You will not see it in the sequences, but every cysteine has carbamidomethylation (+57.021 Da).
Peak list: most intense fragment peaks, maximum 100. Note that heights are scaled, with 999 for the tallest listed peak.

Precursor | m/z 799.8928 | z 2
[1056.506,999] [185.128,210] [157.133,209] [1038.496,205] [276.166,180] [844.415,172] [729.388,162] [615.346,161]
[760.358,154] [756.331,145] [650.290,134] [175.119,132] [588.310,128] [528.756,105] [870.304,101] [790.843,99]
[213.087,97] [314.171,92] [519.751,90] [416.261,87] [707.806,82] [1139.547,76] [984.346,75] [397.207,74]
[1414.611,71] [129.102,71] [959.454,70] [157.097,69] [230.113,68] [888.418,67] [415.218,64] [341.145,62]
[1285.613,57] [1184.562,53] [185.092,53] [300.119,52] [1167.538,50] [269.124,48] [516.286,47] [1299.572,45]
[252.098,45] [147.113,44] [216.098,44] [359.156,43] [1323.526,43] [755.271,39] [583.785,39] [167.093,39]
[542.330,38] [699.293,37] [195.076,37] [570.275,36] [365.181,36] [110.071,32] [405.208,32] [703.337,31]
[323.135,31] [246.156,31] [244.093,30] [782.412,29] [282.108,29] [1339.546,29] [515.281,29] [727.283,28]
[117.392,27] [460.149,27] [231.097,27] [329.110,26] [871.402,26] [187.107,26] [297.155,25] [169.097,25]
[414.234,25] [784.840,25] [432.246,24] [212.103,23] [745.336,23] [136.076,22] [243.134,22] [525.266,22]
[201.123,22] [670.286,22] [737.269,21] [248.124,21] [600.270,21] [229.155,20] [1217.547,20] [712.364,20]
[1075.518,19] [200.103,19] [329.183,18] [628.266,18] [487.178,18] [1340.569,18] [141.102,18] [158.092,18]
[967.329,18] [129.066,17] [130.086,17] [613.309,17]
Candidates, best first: {"AIETQPAQGDGDAVAR": "near certain, 99%"}
Monoisotopic mass: 1597.7696 Da
Explained intensity: 53%
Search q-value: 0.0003
Protein match: Microtubule associated protein 6 (MAP6, E1B919)
Cleavage: one end was not made by the enzyme
Peak labels: 1056.506 -> y(11); 185.128 -> b(2); 157.133 -> a(2); 1038.496 -> y(11)-H2O; 760.358 -> y(8); 175.119 -> y(1); 588.310 -> y(6); 528.756 -> y(11)++; 213.087 -> int ET-H2O; 314.171 -> b(3); 519.751 -> y(11)-H2O++; 416.261 -> y(4); 397.207 -> b(4)-H2O; 959.454 -> y(10); 230.113 -> int TQ; 888.418 -> y(9); 415.218 -> b(4); 341.145 -> int ETQ-H2O; 1285.613 -> y(13); 1184.562 -> y(12); 1167.538 -> y(12)-NH3; 359.156 -> int ETQ; 583.785 -> y(12)-H2O++; 703.337 -> y(7); 246.156 -> y(2); 244.093 -> int GDA; 231.097 -> int ET; 297.155 -> int QPA; 169.097 -> int PA; 212.103 -> int TQ-H2O; 243.134 -> int IE; 525.266 -> b(5)-H2O; 200.103 -> int AQ; 141.102 -> int PA-CO; 158.092 -> y(1)-NH3

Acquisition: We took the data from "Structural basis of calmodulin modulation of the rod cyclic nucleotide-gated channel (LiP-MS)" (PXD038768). The sample was taken from Bos taurus. Experimental condition: material: rod outer segment membranes. The protease here was trypsin. The measurements used Orbitrap Exploris 480 as the mass spectrometer and HCD for fragmentation.